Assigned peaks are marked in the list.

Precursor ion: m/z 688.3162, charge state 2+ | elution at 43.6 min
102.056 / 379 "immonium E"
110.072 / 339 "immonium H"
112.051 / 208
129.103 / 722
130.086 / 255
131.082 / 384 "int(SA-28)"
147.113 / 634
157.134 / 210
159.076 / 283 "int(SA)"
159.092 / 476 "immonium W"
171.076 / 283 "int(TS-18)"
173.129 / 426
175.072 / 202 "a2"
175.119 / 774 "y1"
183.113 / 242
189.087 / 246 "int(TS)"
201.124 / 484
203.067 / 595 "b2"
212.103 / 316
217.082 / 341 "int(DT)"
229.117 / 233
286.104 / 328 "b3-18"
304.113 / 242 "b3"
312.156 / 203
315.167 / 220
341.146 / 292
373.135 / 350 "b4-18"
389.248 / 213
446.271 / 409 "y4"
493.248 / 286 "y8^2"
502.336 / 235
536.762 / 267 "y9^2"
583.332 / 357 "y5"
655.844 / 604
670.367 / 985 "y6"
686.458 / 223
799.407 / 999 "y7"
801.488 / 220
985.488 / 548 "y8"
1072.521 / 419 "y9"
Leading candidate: SDTSWESHSAIR, probability 99%
Mods: none; Molecular formula: C57H86N18O22; Monoisotopic mass: 1374.6164 Da; Precursor mass error: +1.0 ppm; Explained intensity: 62%; Cleavages seen: 8 of 11; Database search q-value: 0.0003; Taxon: Caenorhabditis elegans

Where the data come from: Species in the dataset: Caenorhabditis elegans and Homo sapiens. enzyme=trypsin. Mass spectrometer Q Exactive HF, fragmentation HCD.